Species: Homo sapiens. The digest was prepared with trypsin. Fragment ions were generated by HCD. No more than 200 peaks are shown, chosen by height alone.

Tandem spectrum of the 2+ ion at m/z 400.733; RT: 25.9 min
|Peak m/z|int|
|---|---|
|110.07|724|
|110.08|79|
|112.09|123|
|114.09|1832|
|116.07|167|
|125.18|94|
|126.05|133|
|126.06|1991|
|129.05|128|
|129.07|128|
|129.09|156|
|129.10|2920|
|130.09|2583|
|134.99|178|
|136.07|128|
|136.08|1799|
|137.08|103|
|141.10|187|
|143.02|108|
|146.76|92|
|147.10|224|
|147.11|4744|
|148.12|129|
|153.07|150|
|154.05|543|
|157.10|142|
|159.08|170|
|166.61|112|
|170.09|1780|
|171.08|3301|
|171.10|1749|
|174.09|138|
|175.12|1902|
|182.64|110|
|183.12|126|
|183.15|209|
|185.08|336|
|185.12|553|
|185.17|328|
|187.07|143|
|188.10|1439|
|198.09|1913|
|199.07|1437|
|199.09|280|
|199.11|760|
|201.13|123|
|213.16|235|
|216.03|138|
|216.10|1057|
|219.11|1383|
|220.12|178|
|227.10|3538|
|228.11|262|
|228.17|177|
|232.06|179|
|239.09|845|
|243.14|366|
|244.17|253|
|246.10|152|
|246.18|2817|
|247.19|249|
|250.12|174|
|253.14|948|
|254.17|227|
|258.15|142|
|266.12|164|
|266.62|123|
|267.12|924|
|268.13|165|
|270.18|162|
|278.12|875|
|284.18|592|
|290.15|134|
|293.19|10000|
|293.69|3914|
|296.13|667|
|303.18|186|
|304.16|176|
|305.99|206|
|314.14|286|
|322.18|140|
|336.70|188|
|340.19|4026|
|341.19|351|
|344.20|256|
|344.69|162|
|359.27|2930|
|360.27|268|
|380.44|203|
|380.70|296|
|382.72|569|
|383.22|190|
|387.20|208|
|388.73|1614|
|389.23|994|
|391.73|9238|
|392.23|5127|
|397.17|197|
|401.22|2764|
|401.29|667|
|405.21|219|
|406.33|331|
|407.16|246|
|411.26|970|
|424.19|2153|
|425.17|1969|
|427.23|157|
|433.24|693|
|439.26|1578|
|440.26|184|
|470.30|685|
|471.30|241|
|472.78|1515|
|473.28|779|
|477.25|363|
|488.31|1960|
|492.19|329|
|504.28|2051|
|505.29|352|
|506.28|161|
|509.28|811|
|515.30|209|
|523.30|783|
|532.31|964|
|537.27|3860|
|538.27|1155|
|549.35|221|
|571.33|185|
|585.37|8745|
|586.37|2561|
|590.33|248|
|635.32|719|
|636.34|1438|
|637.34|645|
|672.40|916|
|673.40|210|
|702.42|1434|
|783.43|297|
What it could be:
1) QSPELVK, 99%
Modified residues: none
Formula: C35H61N9O12
Matched intensity: 64%
Bond coverage: 6 of 6
Stretches of unproven order: none
What each peak is:
y1-H2O: 129.10
y1-NH3: 130.09
y1: 147.11
y1 13C: 148.12
internal LV-CO: 185.17
a2: 188.10
b2-H2O: 198.09
b2-NH3: 199.07
b2-H2O 13C: 199.09
internal PE-CO: 199.11
internal LV: 213.16
b2: 216.10
internal PE: 227.10
internal PE 13C: 228.11
y2-H2O: 228.17
internal EL: 243.14
y2: 246.18
y2 13C: 247.19
y5-H2O 2+: 284.18
y5 2+: 293.19
y5 2+ 13C: 293.69
b3-NH3: 296.13
internal SPE: 314.14
y6 2+: 336.70
internal PEL: 340.19
internal PEL 13C: 341.19
y3: 359.27
y3 13C: 360.27
precursor-H2O 2+: 391.73
precursor-H2O 2+ 13C: 392.23
b4-H2O: 424.19
b4-NH3: 425.17
internal PELV: 439.26
internal PELV 13C: 440.26
y4-H2O: 470.30
y4: 488.31
b5-H2O: 537.27
b5-H2O 13C: 538.27
y5: 585.37
y5 13C: 586.37
b6-H2O: 636.34
b6-H2O 13C: 637.34
y6: 672.40
y6 13C: 673.40